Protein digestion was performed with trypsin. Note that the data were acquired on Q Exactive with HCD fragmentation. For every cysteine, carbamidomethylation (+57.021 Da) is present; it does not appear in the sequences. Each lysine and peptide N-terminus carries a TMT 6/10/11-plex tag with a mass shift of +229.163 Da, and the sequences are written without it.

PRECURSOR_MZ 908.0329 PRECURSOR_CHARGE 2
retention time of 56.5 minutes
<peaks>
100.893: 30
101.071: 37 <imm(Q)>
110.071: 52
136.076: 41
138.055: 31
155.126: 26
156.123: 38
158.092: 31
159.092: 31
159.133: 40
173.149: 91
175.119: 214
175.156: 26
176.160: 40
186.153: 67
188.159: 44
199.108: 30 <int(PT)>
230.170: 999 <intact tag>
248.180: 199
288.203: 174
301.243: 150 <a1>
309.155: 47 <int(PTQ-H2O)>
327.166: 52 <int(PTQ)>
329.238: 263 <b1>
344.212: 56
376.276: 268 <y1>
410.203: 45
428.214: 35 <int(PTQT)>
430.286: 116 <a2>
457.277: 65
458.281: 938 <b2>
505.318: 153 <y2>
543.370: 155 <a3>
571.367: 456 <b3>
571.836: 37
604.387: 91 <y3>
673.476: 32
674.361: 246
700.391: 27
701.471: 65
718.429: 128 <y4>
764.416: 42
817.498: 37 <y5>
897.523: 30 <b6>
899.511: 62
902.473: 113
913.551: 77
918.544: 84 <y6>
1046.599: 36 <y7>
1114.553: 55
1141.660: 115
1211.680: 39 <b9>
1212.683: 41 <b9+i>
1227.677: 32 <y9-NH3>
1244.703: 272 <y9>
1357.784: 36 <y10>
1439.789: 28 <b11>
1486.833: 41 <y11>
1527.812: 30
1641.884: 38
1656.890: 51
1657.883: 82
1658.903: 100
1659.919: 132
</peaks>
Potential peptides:
* VEIPTQTVNVEK (0.99)
Modifications: only the fixed ones
Theoretical neutral mass: 1814.0555 Da
Precursor error: -2.3 ppm
Bonds covered: 10 of 11